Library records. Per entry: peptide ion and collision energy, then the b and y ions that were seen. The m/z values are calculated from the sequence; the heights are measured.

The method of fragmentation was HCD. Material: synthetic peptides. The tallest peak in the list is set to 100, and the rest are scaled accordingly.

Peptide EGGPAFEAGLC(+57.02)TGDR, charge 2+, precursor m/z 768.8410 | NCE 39
175.119 82 y1
187.071 3 b2
244.093 2 b3
347.167 14 y3
412.183 3 b5
448.215 18 y4
608.246 24 y5
721.330 11 y6
778.351 58 y7
849.388 100 y8
978.431 81 y9
1089.467 3 b11
1125.499 59 y10
1196.536 25 y11
1293.589 3 y12

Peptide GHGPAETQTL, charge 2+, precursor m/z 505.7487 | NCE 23
132.102 21 y1
195.088 10 b2
233.150 89 y2
252.109 3 b3
325.648 5 b7^2
361.208 5 y3
389.678 21 b8^2
420.199 7 b5
440.201 81 b9^2
462.256 7 y4
549.242 33 b6
650.289 22 b7
778.348 100 b8
816.410 1 y8
879.396 27 b9

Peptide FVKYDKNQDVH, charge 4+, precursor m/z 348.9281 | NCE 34
156.077 100 y1
247.144 6 b2
255.145 35 y2
370.172 8 y3
370.688 7 y6^2
382.856 1 y9^3
428.201 5 y7^2
498.231 3 y4
509.733 5 y8^2
573.781 2 y9^2
612.274 6 y5
740.369 3 y6
855.396 3 y7
1018.459 1 y8

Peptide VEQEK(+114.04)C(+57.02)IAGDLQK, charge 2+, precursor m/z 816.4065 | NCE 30
147.113 24 y1
229.118 30 b2
275.171 22 y2
357.177 31 b3
388.255 31 y3
486.219 18 b4
503.282 14 y4
560.304 80 y5
573.800 14 y9^2
631.341 96 y6
638.322 9 y10^2
702.351 22 y11^2
728.357 19 b5
743.354 3 b12^2
744.425 41 y7
766.872 15 y12^2
888.388 13 b6
904.456 100 y8
1001.472 16 b7
1072.509 15 b8
1129.531 8 b9
1146.594 50 y9
1244.558 8 b10
1275.636 36 y10
1357.642 5 b11
1403.695 12 y11
1485.700 4 b12

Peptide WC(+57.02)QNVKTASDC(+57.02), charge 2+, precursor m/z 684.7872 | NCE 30
179.048 100 y1
294.075 50 y2
347.117 51 b2
381.107 28 y3
553.192 14 y5
589.219 9 b4
591.748 16 y10^2
595.767 7 b10^2
681.287 53 y6
688.287 15 b5
780.356 25 y7
894.399 32 y8
988.467 9 b8
1022.457 31 y9
1182.488 22 y10
1190.526 11 b10

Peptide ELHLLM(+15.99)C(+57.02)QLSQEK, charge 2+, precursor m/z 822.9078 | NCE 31
147.113 12 y1
276.155 13 y2
380.193 100 b3
404.214 10 y3
491.246 36 y4
493.277 35 b4
604.330 12 y5
606.361 20 b5
701.844 65 y11^2
732.389 7 y6
753.396 10 b6
758.387 9 y12^2
892.419 23 y7
913.427 3 b7
1039.455 26 y8
1041.486 10 b8
1152.539 32 y9
1154.570 9 b9
1265.623 26 y10
1402.682 2 y11
1498.703 2 b12

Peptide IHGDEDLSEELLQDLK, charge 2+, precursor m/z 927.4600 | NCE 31
147.113 14 y1
251.150 97 b2
260.197 27 y2
308.172 11 b3
375.224 14 y3
503.282 11 y4
552.241 10 b5
563.238 8 b10^2
616.366 10 y5
619.780 7 b11^2
667.268 8 b6
780.352 8 b7
870.918 100 y15^2
1074.568 15 y9
1125.469 11 b10
1187.652 10 y10
1603.770 33 y14